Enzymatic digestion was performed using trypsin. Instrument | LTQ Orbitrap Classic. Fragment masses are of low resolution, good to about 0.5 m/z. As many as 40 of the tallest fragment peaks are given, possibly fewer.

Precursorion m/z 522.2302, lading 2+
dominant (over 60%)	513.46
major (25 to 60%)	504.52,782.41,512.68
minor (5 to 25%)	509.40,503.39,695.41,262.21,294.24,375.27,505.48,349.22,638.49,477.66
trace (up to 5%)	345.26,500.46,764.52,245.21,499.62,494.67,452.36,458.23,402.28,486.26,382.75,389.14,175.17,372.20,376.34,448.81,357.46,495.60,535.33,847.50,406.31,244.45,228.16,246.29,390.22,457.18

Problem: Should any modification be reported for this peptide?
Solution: The answer is no.

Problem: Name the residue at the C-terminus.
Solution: Arginine (R)

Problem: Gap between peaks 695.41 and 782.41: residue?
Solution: A gap of 87.00 fits serine (S), residue mass 87.03.

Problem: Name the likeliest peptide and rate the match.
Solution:
1. FNSGEGGGYR, 99%

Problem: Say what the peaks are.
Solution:
mz,ion
175.17,y1+
245.21,b2-NH3+
262.21,b2+
349.22,b3+
389.14,b4-NH3+
406.31,b4+
448.81,y9++
452.36,y4+
509.40,y5+
513.46,prec-H2O++
535.33,b5+
638.49,y6+
695.41,y7+
782.41,y8+

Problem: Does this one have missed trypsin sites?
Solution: No site was missed.

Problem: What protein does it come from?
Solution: Pseudouridine synthase (rluB, A0A174LYQ7), residues 199 to 208; number of other genes with the same peptide: 4.